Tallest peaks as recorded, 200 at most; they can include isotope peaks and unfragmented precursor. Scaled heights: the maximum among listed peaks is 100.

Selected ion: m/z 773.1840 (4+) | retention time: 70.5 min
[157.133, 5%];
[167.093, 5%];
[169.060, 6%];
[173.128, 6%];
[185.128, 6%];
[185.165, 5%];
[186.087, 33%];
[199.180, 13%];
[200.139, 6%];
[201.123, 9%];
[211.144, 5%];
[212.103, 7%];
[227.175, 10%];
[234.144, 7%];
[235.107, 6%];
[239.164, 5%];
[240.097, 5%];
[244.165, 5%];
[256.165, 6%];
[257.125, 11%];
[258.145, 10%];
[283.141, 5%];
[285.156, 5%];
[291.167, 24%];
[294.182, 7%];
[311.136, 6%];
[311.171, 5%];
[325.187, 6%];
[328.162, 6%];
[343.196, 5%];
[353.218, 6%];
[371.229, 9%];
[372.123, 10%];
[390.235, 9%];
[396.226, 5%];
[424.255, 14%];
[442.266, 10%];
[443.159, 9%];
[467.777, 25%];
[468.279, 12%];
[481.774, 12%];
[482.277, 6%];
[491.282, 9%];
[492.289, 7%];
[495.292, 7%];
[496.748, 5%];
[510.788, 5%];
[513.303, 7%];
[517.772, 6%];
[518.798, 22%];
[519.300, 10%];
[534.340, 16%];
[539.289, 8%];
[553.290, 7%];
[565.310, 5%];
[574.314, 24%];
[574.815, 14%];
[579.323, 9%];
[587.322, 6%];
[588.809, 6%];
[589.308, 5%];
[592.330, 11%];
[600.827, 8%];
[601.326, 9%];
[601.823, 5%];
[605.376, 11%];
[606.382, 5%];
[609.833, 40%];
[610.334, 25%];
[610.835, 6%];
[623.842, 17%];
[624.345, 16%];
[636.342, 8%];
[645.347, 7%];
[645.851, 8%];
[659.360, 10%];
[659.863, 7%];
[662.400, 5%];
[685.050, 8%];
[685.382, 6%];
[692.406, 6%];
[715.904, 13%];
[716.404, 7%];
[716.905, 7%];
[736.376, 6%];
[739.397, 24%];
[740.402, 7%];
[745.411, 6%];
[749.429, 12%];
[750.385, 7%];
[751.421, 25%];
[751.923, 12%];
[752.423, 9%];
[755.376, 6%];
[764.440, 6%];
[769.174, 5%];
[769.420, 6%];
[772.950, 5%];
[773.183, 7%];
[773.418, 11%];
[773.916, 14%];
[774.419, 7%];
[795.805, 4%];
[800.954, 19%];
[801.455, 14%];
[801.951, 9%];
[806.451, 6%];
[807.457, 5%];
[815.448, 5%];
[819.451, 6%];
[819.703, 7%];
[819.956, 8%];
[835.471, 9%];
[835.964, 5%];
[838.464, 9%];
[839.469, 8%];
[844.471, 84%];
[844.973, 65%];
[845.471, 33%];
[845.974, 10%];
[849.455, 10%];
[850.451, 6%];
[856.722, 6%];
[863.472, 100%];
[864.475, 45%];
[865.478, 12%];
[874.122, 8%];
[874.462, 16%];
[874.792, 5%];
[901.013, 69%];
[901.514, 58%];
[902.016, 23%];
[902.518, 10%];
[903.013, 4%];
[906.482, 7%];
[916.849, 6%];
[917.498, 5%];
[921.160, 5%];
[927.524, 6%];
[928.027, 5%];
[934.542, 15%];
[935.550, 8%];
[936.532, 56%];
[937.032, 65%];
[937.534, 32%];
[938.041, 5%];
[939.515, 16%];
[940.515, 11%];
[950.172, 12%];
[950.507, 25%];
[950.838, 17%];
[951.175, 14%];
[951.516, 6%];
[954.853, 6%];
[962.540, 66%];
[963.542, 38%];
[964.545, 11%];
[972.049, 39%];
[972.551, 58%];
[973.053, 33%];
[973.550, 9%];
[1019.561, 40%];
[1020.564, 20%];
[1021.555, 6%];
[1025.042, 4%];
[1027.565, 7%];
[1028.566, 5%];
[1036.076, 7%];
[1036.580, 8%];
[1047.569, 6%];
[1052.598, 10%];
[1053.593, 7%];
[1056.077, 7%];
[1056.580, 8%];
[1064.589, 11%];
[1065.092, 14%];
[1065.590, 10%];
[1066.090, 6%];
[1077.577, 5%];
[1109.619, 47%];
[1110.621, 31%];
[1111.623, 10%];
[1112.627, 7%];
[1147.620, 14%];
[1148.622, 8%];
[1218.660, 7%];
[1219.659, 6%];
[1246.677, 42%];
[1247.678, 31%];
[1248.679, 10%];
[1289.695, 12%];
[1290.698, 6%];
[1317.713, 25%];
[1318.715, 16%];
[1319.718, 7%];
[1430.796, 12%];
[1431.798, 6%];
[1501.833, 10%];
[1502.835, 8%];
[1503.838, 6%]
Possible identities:
- ILIH[+57.0215]AGSGGVGQAAISVALAHGLTVFTTVGSK, probability 0.65
Measured neutral mass: 3088.707 Da
Peak identities:
mz,ion
157.133,int(AI-CO)
173.128,int(IS-CO)
185.128,int(AI)
186.087,int(GQ)
199.180,a2
201.123,int(IS)
227.175,b2
234.144,y2
256.165,int(AAI)
257.125,int(GQA)
258.145,int(SVA)
285.156,int(VGQ)
291.167,y3
328.162,int(GQAA)
343.196,int(AAIS)
371.229,int(AISV)
390.235,y4
481.774,b10^2
482.277,b10^2 iso1
491.282,y5
492.289,int(LIH[+57.0215]A)
534.340,b4
565.310,b12-H2O^2
574.314,b12^2
574.815,b12^2 iso1
592.330,y6
600.827,b13-H2O^2
601.326,b13-H2O^2 iso1
601.823,b13-H2O^2 iso2
605.376,b5
606.382,b5 iso1
609.833,b13^2
610.334,b13^2 iso1
610.835,b13^2 iso2
623.842,y12^2
624.345,y12^2 iso1
636.342,b14-H2O^2
645.347,b14^2
645.851,b14^2 iso1
659.360,y13^2
659.863,y13^2 iso1
662.400,b6
715.904,y14^2
716.404,y14^2 iso1
716.905,y14^2 iso2
739.397,y7
740.402,y7 iso1
745.411,b16^2
749.429,b7
751.421,y15^2
751.923,y15^2 iso1
752.423,y15^2 iso2
773.183,prec^4
800.954,y16^2
801.455,y16^2 iso1
801.951,y16^2 iso2
806.451,b8
807.457,b8 iso1
835.471,y17-H2O^2
838.464,y8
839.469,y8 iso1
844.471,y17^2
844.973,y17^2 iso1
845.471,y17^2 iso2
845.974,y17^2 iso3
863.472,b9
864.475,b9 iso1
865.478,b9 iso2
901.013,y18^2
901.514,y18^2 iso1
902.016,y18^2 iso2
902.518,y18^2 iso3
917.498,y29^3
927.524,y19-H2O^2
928.027,y19-H2O^2 iso1
934.542,a10
935.550,a10 iso1
936.532,y19^2
937.032,y19^2 iso1
937.534,y19^2 iso2
938.041,y19^2 iso3
939.515,y9
940.515,y9 iso1
962.540,b10
963.542,b10 iso1
964.545,b10 iso2
972.049,y20^2
972.551,y20^2 iso1
973.053,y20^2 iso2
973.550,y20^2 iso3
1019.561,b11
1020.564,b11 iso1
1027.565,y21-NH3^2
1036.076,y21^2
1036.580,y21^2 iso1
1052.598,y10
1053.593,y10 iso1
1056.077,y22-NH3^2
1056.580,y22-NH3^2 iso1
1064.589,y22^2
1065.092,y22^2 iso1
1065.590,y22^2 iso2
1066.090,y22^2 iso3
1109.619,y11
1110.621,y11 iso1
1111.623,y11 iso2
1112.627,y11 iso3
1147.620,b12
1148.622,b12 iso1
1218.660,b13
1219.659,b13 iso1
1246.677,y12
1247.678,y12 iso1
1248.679,y12 iso2
1289.695,b14
1290.698,b14 iso1
1317.713,y13
1318.715,y13 iso1
1319.718,y13 iso2
1430.796,y14
1431.798,y14 iso1
1501.833,y15
1502.835,y15 iso1
1503.838,y15 iso2

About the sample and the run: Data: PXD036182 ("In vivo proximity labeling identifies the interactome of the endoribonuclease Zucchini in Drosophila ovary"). Sampled organism(s): Drosophila melanogaster. Conditions of this sample: material: ovary; genotype: transgenic Zucchini-TurboID; treatment: bait: Zucchini-TurboID; extract: streptavidin-enriched biotinylated peptides. Protein cleavage by trypsin. Fragmentation by HCD; spectra measured on Orbitrap Eclipse.